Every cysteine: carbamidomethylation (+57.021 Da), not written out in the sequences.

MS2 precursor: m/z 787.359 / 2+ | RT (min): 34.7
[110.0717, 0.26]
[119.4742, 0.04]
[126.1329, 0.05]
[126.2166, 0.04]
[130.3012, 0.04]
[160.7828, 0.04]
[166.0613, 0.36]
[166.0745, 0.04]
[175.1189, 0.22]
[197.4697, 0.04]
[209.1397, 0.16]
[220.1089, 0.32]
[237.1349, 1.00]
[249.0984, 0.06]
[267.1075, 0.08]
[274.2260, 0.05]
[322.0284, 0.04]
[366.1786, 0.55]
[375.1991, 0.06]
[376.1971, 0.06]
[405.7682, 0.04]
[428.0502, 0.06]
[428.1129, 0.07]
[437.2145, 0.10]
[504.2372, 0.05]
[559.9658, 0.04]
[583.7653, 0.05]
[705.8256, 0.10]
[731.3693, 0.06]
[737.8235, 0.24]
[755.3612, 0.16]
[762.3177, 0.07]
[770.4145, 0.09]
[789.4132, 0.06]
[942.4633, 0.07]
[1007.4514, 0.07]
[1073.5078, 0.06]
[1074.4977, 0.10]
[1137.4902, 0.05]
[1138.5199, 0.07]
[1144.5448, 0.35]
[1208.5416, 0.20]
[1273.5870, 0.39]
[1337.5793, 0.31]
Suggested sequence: VHEAMQM(ox)QVEAER
Confidence: leaning
Lower-ranked matches: VHEAM(ox)QMQVEAER [doubtful]
The peaks do not settle the modification site.
Organism: Drosophila melanogaster
Neutral mass: 1572.703 Da
Fragment ions (first sequence): imm. H = 110.0717, y1 = 175.1189, a2 = 209.1397, b2 = 237.1349, int(HE-H2O) = 249.0984, int(HE) = 267.1075, b3 = 366.1786, y3 = 375.1991, b4 = 437.2145, y4 = 504.2372, y12-CH4SO++ = 705.8256, y6 = 731.3693, y12++ = 737.8235, p-CH4SO++ = 755.3612, y8-CH4SO = 942.4633, y9-CH4SO = 1073.5078, y10-CH4SO = 1144.5448, y10 = 1208.5416, y11-CH4SO = 1273.5870, y11 = 1337.5793

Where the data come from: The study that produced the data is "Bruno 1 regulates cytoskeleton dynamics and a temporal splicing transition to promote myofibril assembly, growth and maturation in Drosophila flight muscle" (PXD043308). The sample is from Drosophila melanogaster. Cleaved with trypsin. Setup: Q Exactive HF, HCD.